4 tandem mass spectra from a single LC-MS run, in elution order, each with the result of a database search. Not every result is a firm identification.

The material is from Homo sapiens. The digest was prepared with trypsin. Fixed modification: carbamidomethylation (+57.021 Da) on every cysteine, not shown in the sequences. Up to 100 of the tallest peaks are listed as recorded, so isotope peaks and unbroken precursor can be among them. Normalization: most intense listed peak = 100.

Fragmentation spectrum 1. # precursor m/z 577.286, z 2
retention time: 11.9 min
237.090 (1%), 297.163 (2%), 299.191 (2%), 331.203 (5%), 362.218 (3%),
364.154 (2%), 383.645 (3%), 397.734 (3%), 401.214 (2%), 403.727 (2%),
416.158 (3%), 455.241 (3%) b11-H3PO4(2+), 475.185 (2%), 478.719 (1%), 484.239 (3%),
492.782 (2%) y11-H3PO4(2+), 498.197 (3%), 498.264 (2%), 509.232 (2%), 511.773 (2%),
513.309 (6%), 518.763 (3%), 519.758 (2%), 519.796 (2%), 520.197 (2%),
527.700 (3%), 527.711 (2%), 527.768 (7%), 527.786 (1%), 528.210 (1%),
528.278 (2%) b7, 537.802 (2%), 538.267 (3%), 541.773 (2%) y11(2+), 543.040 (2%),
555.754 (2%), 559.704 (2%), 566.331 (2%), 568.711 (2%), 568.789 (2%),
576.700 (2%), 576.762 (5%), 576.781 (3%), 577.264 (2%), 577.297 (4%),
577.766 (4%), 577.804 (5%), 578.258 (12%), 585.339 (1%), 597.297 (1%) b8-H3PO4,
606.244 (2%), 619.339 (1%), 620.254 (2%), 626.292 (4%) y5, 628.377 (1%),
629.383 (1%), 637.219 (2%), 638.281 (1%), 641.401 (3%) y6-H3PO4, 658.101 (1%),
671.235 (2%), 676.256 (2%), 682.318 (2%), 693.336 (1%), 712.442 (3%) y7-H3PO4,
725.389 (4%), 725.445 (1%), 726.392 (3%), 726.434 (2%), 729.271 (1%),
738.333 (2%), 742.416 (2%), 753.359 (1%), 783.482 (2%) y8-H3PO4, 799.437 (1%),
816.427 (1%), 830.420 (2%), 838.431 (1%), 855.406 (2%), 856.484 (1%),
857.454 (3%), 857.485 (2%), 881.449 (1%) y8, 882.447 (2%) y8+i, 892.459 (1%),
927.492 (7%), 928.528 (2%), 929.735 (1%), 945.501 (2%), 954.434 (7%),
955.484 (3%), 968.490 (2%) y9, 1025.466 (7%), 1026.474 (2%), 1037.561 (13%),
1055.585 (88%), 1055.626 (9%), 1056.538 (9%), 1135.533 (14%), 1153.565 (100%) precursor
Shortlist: {"AGGSAALS[Phospho]PSKK": 0.60, "AGGSAALSPS[Phospho]KK": 0.30}
Organism: Homo sapiens

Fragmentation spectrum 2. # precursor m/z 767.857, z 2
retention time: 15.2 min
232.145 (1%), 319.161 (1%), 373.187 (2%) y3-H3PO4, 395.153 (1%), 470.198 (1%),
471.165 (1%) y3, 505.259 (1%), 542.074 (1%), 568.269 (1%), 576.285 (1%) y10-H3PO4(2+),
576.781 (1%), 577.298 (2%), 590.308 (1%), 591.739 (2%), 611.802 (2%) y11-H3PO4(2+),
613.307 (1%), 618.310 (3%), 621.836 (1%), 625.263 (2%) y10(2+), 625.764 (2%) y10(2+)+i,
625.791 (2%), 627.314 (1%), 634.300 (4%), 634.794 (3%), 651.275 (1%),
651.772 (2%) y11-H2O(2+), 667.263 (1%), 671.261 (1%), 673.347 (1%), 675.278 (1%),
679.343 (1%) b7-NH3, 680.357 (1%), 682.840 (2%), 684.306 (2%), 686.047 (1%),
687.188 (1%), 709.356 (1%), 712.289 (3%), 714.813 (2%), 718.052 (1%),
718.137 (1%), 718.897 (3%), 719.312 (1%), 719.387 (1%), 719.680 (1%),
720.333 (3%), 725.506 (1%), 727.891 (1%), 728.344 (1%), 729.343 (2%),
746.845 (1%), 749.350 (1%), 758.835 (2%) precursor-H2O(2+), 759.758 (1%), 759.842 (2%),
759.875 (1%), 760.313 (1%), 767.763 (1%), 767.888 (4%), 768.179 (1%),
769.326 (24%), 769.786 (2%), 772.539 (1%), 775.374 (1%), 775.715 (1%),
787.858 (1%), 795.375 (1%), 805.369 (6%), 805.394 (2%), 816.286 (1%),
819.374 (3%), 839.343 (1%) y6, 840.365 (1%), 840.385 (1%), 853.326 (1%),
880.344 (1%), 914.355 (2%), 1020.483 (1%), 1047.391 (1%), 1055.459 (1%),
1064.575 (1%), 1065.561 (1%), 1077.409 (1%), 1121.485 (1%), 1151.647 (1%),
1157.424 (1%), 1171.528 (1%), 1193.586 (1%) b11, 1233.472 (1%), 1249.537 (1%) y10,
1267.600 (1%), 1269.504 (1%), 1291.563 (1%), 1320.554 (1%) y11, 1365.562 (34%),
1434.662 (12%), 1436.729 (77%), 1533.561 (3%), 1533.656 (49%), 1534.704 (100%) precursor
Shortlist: {"TIAPQNAPRDES[Phospho]R": 0.90}
Mods: phosphorylation on S12
Monoisotopic mass: 1533.6937 Da
Intensity explained: 28%
Organism: Homo sapiens

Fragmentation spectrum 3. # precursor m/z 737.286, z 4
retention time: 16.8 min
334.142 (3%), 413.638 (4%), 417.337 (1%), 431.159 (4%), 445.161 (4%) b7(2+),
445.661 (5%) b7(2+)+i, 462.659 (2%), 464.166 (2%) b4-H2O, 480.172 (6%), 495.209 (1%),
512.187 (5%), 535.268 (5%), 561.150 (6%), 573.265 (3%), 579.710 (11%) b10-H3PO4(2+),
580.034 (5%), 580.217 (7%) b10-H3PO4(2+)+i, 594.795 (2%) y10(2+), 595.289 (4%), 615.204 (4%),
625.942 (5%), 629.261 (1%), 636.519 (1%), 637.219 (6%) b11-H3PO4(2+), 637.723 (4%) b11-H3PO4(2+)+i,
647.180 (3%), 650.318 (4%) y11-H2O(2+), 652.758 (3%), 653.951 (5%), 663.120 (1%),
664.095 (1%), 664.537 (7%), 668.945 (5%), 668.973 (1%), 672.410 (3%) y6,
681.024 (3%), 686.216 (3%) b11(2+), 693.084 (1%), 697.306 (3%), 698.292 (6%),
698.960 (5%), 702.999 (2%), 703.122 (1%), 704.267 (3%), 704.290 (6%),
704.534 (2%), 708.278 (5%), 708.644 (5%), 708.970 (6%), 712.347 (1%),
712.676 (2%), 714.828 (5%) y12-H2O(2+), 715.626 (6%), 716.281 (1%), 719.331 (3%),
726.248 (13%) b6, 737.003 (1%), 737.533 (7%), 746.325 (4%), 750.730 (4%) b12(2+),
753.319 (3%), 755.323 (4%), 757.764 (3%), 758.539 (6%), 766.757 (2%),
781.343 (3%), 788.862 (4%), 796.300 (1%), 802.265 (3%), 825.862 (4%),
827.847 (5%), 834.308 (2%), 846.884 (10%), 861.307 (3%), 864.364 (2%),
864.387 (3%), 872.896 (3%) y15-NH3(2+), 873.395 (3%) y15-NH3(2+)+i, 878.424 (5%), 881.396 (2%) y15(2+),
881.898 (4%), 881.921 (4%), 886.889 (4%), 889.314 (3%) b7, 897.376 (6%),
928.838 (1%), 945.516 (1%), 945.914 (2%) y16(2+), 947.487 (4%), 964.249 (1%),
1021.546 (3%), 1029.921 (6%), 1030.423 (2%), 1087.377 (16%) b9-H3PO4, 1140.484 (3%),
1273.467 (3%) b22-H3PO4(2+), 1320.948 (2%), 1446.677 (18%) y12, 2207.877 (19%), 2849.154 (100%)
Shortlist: {"GRS[Phospho]TDEYS[Phospho]EADEEEEEEEGKPSRK": 0.55, "GRST[Phospho]DEYS[Phospho]EADEEEEEEEGKPSRK": 0.25, "GRSTDEY[Phospho]S[Phospho]EADEEEEEEEGKPSRK": 0.10, "anything else": 0.10}
Organism: Homo sapiens

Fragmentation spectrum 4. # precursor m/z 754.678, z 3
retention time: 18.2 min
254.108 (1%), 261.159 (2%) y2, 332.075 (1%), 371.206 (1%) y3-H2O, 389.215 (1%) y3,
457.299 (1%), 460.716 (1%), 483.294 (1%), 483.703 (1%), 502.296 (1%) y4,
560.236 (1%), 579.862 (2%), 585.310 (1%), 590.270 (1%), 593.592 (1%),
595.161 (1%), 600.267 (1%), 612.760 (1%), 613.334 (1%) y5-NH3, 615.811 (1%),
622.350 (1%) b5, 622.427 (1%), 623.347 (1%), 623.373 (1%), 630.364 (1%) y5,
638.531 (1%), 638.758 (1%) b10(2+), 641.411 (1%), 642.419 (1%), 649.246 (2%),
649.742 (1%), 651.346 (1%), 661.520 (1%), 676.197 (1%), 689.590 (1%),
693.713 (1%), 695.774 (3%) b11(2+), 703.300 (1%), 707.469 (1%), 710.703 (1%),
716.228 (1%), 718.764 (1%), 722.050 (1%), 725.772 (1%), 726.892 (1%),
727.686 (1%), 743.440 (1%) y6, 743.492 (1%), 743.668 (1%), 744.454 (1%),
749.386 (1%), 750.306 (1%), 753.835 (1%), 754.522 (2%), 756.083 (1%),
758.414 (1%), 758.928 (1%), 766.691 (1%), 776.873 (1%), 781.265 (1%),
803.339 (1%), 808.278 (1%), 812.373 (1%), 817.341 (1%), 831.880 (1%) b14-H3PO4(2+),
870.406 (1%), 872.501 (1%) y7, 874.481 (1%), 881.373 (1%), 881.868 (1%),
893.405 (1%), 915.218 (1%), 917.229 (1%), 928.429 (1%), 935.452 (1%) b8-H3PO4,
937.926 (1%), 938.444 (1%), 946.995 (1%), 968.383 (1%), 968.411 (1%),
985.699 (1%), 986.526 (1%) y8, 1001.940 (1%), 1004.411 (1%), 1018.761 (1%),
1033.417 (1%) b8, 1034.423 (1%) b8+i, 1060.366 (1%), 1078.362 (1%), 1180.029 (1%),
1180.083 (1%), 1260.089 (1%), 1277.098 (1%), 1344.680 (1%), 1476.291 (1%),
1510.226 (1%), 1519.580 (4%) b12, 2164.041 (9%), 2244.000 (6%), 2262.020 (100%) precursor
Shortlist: {"RVTQHES[Phospho]DNENEIQIQNK": 0.45, "RVT[Phospho]QHESDNENEIQIQNK": 0.15, "anything else": 0.40}